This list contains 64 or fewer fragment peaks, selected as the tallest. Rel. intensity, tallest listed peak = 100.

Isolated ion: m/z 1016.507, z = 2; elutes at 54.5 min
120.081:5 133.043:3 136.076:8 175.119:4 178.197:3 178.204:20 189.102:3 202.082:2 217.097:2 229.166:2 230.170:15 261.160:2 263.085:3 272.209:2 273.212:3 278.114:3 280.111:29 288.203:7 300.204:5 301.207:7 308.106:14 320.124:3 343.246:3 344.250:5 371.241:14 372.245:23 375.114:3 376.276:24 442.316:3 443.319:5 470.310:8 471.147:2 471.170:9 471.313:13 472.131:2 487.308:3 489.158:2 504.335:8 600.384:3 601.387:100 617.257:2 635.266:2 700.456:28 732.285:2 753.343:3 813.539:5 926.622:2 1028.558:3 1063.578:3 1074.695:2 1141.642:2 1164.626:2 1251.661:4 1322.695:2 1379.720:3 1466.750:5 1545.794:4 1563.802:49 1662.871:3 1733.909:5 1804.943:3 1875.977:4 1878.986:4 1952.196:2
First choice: C[Carbamidomethyl]FYNSDGDFLIVPQK[TMT6plex] (confidence 0.99)
PTMs: carbamidomethylation on C1 and a TMT 6/10/11-plex tag on K15 | Theoretical neutral mass: 2030.9975 Da | Cleavages seen: 8 of 14 | Protein's organism: Mus musculus | Observed mass: 2030.999 Da | Stretches of unproven order: C1-F2, N4-F9
Annotation:
120.081 5 Imm-F
133.043 3 a1
136.076 8 Imm-Y
175.119 4 ?
178.197 3 ?
178.204 20 ?
189.102 3 ?
202.082 2 internal NS
217.097 2 ?
229.166 2 ?
230.170 15 intact tag
261.160 2 internal FL
263.085 3 ?
272.209 2 ?
273.212 3 ?
278.114 3 internal YN
280.111 29 a2
288.203 7 ?
300.204 5 ?
301.207 7 ?
308.106 14 b2
320.124 3 internal GDF
343.246 3 ?
344.250 5 ?
371.241 14 ?
372.245 23 ?
375.114 3 internal SDGD
376.276 24 y1
442.316 3 ?
443.319 5 ?
470.310 8 ?
471.147 2 ?
471.170 9 b3
471.313 13 ?
472.131 2 ?
487.308 3 y2-NH3
489.158 2 ?
504.335 8 y2
600.384 3 ?
601.387 100 y3
617.257 2 ?
635.266 2 ?
700.456 28 y4
732.285 2 ?
753.343 3 ?
813.539 5 y5
926.622 2 y6
1028.558 3 ?
1063.578 3 ?
1074.695 2 ?
1141.642 2 ?
1164.626 2 ?
1251.661 4 ?
1322.695 2 ?
1379.720 3 ?
1466.750 5 ?
1545.794 4 ?
1563.802 49 ?
1662.871 3 ?
1733.909 5 ?
1804.943 3 ?
1875.977 4 ?
1878.986 4 ?
1952.196 2 ?

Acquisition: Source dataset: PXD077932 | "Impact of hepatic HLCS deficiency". Origin (species): Mus musculus. Sample conditions: run type: fraction series; material: liver; genotype: Hlcs floxed; time: 24 h fasted; tmt mix: eGFP-injected control and iCre-injected Hlcs liver knockout; fraction: 1. Digested with trypsin. For these measurements the instrument was Orbitrap Fusion Lumos and fragmentation was done by HCD.